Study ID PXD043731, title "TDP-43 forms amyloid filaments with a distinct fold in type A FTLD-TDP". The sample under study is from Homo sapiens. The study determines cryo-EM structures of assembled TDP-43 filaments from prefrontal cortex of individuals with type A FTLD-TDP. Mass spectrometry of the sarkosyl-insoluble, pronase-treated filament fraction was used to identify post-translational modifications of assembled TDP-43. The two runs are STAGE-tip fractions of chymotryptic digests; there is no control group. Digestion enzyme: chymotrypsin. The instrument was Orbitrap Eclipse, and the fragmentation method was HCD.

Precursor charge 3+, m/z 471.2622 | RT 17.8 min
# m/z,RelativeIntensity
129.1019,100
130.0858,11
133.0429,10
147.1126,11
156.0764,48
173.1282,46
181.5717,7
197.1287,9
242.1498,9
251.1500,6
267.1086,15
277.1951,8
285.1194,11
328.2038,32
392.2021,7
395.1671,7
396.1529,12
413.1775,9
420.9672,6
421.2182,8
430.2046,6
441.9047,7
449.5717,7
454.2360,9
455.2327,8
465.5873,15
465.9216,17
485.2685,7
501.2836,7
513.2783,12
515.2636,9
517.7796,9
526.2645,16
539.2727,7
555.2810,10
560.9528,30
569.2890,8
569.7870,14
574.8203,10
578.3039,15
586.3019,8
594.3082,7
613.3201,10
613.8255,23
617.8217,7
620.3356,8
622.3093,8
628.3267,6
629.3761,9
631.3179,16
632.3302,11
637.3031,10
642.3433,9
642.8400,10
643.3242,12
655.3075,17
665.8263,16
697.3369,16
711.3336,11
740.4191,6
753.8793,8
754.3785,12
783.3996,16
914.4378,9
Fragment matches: 156.0764: y1, 285.1194: y2, 413.1775: y3, 526.2645: y4, 655.3075: y5, 783.3996: y6, 392.2021: y6 2+, 914.4378: y7, 642.3433: y10 2+, 129.1019: b2 2+, 629.3761: b5, 267.1086: y2-H2O, 395.1671: y3-H2O, 396.1529: y3-NH3, 569.2890: y9-H2O 2+, 569.7870: y9-NH3 2+, 620.3356: b10-NH3 2+, 465.5873: prec-NH3 3+, 242.1498: int. QI, 501.2836: int. KQIM, 465.9216: prec-NH3 3+ 13C, 642.8400: y10 2+ 13C
Sequences that fit:
- KKQIMKEIQEH, high
Mods: none; Formula: C61H106N18O18S; Calculated monoisotopic mass: 1410.7653 Da; Error: -0.4 ppm; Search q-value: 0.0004; Protein: Septin-7 (SEPTIN7, Q16181); Position in protein: 208-218; Organism: Homo sapiens